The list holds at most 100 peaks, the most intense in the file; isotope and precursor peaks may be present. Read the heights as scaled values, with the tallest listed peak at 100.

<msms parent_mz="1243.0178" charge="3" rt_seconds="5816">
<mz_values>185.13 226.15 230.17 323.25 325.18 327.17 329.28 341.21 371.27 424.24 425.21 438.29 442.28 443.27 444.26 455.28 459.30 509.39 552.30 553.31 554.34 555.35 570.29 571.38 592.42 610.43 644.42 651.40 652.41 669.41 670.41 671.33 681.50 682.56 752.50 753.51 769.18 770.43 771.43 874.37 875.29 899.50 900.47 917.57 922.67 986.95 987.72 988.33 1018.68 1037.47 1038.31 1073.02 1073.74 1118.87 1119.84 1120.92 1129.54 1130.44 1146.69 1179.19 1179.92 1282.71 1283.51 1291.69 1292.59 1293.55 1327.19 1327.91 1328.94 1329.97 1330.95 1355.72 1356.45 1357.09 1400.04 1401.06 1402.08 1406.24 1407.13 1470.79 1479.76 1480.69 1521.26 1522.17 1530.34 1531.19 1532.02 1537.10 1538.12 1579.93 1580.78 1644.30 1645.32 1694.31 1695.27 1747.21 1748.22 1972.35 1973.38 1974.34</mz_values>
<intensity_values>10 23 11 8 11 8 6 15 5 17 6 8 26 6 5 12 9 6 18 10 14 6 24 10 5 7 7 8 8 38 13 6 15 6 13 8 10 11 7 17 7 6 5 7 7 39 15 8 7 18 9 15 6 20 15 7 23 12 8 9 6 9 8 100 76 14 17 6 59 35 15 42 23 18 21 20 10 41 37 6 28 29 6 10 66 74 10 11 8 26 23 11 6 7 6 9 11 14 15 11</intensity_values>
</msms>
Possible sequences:
1. DPQTQVTFTGAPQVLATPQPLHAPLPVGLAPAAAPVR [99%]
PTMs: none
Elemental formula: C170H272N46O48
Theoretical neutral mass: 3726.0257 Da
Bond coverage: 22 of 36
Protein match: Ubiquitin-like domain-containing protein (TGME49_278780, S8ESJ2)
Protein positions: 228-264
Species: Toxoplasma gondii
Observed mass: 3726.032 Da
Order taken from the database: D1-Q3, T4-Q5, P12-Q13, P18-Q19, P20-L21, P24-L25, P26-V27, G28-L29, P31-A34, P35-R37
Interpreted peaks: 185.13 a2, 323.25 b3-H2O, 341.21 b3, 371.27 y3, 424.24 b4-H2O or y4-H2O, 442.28 y4 or b4, 552.30 b5-H2O, 570.29 b5, 571.38 b5 iso1, 651.40 b6-H2O, 652.41 b6-NH3, 669.41 b6, 670.41 b6 iso1, 681.50 y7, 682.56 y7 iso1, 752.50 y8, 753.51 y8 iso1, 769.18 y16^2+, 770.43 b7, 771.43 b7 iso1, 874.37 y18^2+, 899.50 b8-H2O, 917.57 b8, 922.67 y10, 986.95 y20^2+ or y30^3+, 1018.68 b9, 1037.47 y21^2+, 1073.02 y22^2+, 1118.87 y12, 1119.84 y12 iso1, 1129.54 y23^2+ or b11-NH3, 1146.69 b11, 1179.19 y24^2+, 1291.69 y26^2+, 1327.19 y27^2+, 1328.94 y14, 1329.97 y14 iso1, 1355.72 y28^2+, 1400.04 y15, 1401.06 y15 iso1, 1406.24 y29^2+, 1470.79 b14, 1479.76 y30^2+ or b29-H2O^2+, 1530.34 y31^2+, 1537.10 y16, 1538.12 y16 iso1, 1694.31 y34^2+, 1747.21 y18, 1748.22 y18 iso1, 1972.35 y20, 1973.38 y20 iso1

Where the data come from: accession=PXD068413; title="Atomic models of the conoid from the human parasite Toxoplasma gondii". The sample was obtained from Toxoplasma gondii. Digestion of the proteins employed trypsin. Instrument used: Orbitrap Eclipse. Fragment tolerance: 0.5 m/z.